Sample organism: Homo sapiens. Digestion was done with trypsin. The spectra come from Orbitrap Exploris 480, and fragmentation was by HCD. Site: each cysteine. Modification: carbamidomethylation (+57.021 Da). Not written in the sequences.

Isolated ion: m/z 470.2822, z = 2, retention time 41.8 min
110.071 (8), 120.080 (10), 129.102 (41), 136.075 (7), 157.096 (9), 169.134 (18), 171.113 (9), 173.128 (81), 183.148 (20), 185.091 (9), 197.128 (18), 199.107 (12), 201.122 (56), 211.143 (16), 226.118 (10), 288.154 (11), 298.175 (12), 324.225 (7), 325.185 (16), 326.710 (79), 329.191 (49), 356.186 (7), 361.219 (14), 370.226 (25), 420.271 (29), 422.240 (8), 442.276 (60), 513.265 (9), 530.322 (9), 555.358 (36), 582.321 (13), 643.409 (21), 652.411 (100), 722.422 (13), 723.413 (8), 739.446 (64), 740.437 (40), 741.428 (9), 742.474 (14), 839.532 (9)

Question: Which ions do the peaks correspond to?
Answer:
157.096	int SP-CO
173.128	a2
183.148	int PI-CO
185.091	int SP
201.122	b2
211.143	int PI
288.154	b3
298.175	int LSP
324.225	int PIL
326.710	y6²⁺
329.191	y3
361.219	y7-H2O²⁺
370.226	y7²⁺
442.276	y4
555.358	y5
652.411	y6
722.422	y7-NH3
739.446	y7

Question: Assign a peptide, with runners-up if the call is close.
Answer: SLSPILPGR
Match probability: 0.99
Not ruled out: n/a

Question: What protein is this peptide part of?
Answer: Rho guanine nucleotide exchange factor 18 (ARHGEF18, Q6ZSZ5), residues 1289 to 1297.